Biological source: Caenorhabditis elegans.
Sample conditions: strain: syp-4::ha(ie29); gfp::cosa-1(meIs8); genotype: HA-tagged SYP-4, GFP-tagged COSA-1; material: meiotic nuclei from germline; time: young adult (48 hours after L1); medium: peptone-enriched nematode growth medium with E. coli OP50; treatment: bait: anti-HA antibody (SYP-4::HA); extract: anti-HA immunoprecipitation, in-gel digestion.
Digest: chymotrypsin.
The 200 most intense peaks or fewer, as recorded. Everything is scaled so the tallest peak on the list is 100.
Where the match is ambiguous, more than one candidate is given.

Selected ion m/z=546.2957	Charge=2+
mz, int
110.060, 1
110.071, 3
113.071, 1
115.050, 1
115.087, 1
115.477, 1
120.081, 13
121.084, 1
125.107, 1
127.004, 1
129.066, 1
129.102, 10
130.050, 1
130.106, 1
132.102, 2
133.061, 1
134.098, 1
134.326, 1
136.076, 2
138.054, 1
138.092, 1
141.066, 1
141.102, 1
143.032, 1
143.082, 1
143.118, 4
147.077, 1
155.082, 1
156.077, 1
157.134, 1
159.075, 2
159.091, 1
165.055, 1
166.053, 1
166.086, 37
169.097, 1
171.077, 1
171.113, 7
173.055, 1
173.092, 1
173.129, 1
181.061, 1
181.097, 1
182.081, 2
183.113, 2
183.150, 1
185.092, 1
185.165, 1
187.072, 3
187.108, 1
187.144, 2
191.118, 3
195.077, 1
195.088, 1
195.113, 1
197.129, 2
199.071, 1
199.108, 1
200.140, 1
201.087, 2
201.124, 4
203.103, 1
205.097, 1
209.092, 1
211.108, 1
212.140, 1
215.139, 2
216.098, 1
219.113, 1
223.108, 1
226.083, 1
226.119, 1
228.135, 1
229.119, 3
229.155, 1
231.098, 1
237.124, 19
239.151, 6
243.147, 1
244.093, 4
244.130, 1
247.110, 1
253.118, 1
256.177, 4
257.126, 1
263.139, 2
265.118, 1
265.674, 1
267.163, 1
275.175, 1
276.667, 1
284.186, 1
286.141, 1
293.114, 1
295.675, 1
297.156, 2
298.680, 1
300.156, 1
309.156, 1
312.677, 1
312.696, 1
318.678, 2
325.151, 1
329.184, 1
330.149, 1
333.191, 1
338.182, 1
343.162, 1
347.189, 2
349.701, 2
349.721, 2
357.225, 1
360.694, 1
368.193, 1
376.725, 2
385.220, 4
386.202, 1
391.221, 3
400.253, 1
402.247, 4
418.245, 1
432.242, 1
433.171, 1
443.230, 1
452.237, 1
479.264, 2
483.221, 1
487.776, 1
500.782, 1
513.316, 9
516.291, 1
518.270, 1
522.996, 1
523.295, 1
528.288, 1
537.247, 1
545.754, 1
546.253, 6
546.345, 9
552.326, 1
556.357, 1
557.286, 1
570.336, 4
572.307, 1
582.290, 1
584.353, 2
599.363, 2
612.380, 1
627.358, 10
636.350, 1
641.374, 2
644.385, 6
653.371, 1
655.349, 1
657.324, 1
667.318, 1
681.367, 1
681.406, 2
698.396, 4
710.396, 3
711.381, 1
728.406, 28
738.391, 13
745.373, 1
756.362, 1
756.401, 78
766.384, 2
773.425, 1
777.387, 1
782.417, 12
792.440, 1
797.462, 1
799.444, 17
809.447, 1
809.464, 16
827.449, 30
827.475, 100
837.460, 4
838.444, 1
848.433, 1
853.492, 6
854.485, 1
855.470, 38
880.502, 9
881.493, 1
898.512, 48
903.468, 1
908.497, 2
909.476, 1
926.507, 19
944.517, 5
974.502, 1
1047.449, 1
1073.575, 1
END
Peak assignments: 166.086 is y1 +F, 237.124 is y2 +A, 256.177 is b2 +VR, 385.220 is b3 +E, 513.316 is b4 +K, 570.336 is b5 +G, 627.358 is b6 +G, 756.401 is b7 +E, 855.470 is b8 +V, 926.507 is b9 +A, 219.113 is y2-H2O, 974.502 is y9-H2O, 239.151 is b2-NH3, 368.193 is b3-NH3, 552.326 is b5-H2O, 276.667 is b5-H2O(2+), 738.391 is b7-H2O, 837.460 is b8-H2O, 838.444 is b8-NH3, 908.497 is b9-H2O, 909.476 is b9-NH3, 357.225 is a3, 599.363 is a6, 728.406 is a7, 827.475 is a8, 898.512 is a9, 226.083 is internal GGE-H2O, 243.147 is internal KGG, 244.093 is internal GGE, 286.141 is internal GEV, 300.156 is internal EVA, 343.162 is internal GGEV, 120.081 is Imm-F, 121.084 is Imm-F 13C
Sequences that fit:
1. VREKGGEVAF, 0.99
Mods: none
Calculated monoisotopic mass: 1090.5771 Da
Share of listed intensity explained: 61%
Bond coverage: 8 of 9
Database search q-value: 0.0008
Protein match: RRM domain-containing protein (sup-46, Q9XVS2)
Residues: 65-74
Organism: Caenorhabditis elegans
Observed mass: 1090.577 Da